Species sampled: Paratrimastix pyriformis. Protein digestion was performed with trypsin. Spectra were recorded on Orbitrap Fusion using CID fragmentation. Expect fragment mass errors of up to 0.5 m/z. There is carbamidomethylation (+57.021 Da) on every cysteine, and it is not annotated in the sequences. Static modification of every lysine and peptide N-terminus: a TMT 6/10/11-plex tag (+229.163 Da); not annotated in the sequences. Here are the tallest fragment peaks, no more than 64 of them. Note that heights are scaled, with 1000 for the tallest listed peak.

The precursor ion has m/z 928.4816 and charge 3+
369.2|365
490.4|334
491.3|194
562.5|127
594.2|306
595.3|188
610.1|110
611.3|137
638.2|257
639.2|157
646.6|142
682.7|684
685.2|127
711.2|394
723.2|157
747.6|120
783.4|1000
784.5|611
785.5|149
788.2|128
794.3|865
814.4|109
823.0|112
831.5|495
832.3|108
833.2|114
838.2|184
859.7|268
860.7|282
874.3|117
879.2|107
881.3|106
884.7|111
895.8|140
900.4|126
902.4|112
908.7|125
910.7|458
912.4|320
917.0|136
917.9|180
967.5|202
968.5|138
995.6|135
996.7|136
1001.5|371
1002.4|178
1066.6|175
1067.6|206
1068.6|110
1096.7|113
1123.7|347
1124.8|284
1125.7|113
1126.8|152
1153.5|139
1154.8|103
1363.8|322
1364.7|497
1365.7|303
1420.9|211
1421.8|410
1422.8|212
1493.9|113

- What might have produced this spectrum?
  - FLPPVPDAGPAEPLWEDEPQPPR 0.99

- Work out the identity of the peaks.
  369.2: y3 | 490.4: b2 | 594.2: y5 | 646.6: b11++ | 682.7: y11++ | 711.2: b12++ | 723.2: y6 | 783.4: b5 | 784.5: b5 isotope | 859.7: y15++ | 967.5: y8 | 968.5: y8 isotope | 995.6: b7 | 1066.6: b8 | 1123.7: b9 | 1124.8: b9 isotope | 1153.5: y9 | 1363.8: y11 | 1420.9: b12

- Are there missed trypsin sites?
  The peptide contains none.

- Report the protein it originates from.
  Uncharacterized protein (PAPYR_9905, A0ABQ8U778), residues 4 to 26.

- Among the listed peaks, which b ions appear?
  b2, b5, b7, b8, b9, b11 and b12.

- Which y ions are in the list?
  y3, y5, y6, y8, y9, y11 and y15.